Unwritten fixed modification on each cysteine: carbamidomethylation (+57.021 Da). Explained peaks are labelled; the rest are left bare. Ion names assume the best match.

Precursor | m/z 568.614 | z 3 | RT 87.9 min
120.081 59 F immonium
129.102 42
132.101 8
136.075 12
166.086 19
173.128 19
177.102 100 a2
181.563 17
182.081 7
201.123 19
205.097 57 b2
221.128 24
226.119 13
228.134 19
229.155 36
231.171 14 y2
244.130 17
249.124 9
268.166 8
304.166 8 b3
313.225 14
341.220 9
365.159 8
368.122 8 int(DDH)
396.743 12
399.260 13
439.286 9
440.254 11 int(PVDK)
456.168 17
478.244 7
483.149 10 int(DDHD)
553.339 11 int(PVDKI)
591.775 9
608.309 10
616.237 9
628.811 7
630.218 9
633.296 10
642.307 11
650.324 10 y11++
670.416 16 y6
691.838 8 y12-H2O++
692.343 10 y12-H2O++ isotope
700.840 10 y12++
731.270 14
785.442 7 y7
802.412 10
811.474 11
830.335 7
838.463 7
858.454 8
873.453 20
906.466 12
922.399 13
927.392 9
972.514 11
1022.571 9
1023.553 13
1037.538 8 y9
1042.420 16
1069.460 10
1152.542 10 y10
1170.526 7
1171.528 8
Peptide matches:
1) GFVTFDDHDPVDKIV (99%)
Calculated mass: 1702.8203 Da
Share of listed intensity explained: 37%
Bond coverage: 8 of 14
From protein: Heterogeneous nuclear ribonucleoproteins A2/B1 (HNRNPA2B1, P22626)
Species: Homo sapiens
Termini: one end was not made by the enzyme
Order not fixed by the main ion series: G1-F2, D7-H8, P10-K13, I14-V15

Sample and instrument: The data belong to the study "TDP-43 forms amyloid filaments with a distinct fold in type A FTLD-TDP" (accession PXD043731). Species sampled: Homo sapiens. The study determines cryo-EM structures of assembled TDP-43 filaments from prefrontal cortex of individuals with type A FTLD-TDP. Mass spectrometry of the sarkosyl-insoluble, pronase-treated filament fraction was used to identify post-translational modifications of assembled TDP-43. The two runs are STAGE-tip fractions of chymotryptic digests; there is no control group. Protease used: chymotrypsin. Instrument: Orbitrap Eclipse, HCD.